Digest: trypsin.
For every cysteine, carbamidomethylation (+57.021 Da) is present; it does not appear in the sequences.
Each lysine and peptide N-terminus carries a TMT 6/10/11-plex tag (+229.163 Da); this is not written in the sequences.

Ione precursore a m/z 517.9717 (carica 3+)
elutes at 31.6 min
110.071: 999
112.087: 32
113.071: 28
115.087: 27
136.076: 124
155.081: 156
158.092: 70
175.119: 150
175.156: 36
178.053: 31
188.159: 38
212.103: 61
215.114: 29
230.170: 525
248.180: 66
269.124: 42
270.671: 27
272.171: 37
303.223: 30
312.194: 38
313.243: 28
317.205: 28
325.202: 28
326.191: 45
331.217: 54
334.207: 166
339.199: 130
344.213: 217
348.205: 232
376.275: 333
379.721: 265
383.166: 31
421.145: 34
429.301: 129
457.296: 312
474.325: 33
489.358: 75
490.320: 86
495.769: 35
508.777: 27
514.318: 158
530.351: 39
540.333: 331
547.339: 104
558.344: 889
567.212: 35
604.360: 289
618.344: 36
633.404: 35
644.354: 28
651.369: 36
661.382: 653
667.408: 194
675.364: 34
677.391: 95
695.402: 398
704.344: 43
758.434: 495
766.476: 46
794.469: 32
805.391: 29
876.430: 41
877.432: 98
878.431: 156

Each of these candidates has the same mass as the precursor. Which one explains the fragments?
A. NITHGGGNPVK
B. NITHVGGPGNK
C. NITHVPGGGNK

C
Count the b and y ions that match: 6 for A, 11 for B and 13 for C.

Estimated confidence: 0.99
Annotation: imm(H) 110.071, internal PG 155.081, internal PGG 212.103, tag ion 230.170, internal PGGG 269.124, b_4-H2O²⁺ 339.199, b_1 344.213, b_4²⁺ 348.205, y_1 376.275, y_6²⁺ 379.721, internal PGGGN 383.166, a_2 429.301, b_2 457.296, y_2 490.320, a_3 530.351, b_3-H2O 540.333, y_3 547.339, b_3 558.344, y_4 604.360, y_5-NH3 644.354, y_5 661.382, a_4 667.408, b_4-H2O 677.391, b_4 695.402, y_6 758.434, a_5 766.476, b_5 794.469